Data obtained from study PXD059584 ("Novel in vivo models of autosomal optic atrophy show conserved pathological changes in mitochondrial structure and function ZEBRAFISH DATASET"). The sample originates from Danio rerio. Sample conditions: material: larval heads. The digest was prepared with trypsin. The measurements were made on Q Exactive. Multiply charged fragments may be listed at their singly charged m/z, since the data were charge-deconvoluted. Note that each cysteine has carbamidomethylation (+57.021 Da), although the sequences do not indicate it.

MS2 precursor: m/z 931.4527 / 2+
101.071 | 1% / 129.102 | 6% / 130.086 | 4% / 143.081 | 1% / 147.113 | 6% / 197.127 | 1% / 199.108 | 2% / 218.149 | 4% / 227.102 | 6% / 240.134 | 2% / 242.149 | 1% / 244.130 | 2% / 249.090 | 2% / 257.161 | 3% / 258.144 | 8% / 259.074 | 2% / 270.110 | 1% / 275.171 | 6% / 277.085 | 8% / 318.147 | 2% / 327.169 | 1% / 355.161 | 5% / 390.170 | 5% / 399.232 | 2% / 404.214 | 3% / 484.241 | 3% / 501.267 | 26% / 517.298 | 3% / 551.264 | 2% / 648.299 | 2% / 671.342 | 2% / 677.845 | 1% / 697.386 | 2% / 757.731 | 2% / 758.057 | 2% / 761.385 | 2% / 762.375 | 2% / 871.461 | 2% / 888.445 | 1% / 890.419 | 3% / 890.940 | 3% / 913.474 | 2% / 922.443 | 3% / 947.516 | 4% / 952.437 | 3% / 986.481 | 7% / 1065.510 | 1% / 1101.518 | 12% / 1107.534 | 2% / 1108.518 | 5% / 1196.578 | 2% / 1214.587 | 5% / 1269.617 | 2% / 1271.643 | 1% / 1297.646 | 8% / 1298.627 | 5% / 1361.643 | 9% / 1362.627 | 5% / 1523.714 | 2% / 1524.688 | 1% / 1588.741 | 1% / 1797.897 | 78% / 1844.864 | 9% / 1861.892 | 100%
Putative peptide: RLESGQSIDDLM(ox)PEQK, 0.99
Monoisotopic mass: 1860.8887 Da; Precursor error: +1.1 ppm; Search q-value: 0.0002; From protein: creatine kinase (ckbb, Q8AY63); Species: Danio rerio; Measured neutral mass: 1860.891 Da
Interpreted peaks:
  101.071 immonium Q
  129.102 y1-H2O
  130.086 y1-NH3
  147.113 y1
  257.161 y2-H2O
  258.144 y2-NH3
  275.171 y2
  355.161 internal-PEQ
  399.232 b3
  404.214 y3
  484.241 y4-NH3
  501.267 y4
  551.264 b10++
  648.299 y5
  671.342 b6
  697.386 y6-CH4SO
  761.385 y6
  871.461 b8
  922.443 prec-H2O++
  986.481 b9
  1101.518 b10
  1196.578 b11-H2O
  1214.587 b11
  1361.643 b12
  1861.892 prec